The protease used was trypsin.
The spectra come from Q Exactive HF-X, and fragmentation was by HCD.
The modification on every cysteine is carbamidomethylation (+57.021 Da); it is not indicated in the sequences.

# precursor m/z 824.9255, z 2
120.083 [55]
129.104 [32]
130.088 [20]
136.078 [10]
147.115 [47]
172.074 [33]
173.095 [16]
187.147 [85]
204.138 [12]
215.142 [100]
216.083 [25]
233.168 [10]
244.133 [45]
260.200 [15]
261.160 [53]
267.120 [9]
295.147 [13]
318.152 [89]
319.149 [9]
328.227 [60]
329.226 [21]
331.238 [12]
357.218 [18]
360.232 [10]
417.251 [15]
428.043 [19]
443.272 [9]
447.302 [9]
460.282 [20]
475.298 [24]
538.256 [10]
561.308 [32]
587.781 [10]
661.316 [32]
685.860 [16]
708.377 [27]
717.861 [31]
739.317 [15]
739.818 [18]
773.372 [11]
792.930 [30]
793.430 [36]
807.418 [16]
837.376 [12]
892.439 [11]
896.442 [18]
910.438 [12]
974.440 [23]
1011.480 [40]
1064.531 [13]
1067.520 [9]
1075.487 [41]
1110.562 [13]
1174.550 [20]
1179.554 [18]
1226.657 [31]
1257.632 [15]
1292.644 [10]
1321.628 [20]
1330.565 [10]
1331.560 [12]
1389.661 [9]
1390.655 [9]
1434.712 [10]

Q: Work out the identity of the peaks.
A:
120.083,F immonium
129.104,y1-H2O
130.088,y1-NH3
147.115,y1
187.147,a2
215.142,b2
260.200,y2
328.227,b3
331.238,y3
360.232,int(IFV)
447.302,a4
460.282,y4
475.298,b4
587.781,y10++
661.316,y11++
685.860,y12-CH4SO++
717.861,y12++
773.372,y7-CH4SO
792.930,parent-CH4SO++
793.430,parent-CH4SO++ isotope
837.376,y7
910.438,y8-CH4SO
974.440,y8
1075.487,y9
1110.562,y10-CH4SO
1174.550,y10
1257.632,y11-CH4SO
1321.628,y11
1389.661,b12
1390.655,b12 isotope
1434.712,y12

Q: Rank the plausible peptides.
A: TIIFVTHDM[Oxidation]DEALK (99%)

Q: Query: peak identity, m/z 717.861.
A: The m/z 717.861 peak is y12++, meaning the last 12 residues (IFVTHDMDEALK), charge 2+.

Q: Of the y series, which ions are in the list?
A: y1, y2, y3, y4, y7, y8, y9, y10, y11 and y12.

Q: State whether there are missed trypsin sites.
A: No missed cleavages.

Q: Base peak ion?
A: At m/z 215.142: b2, corresponding to the first 2 residues (TI), charge 1+.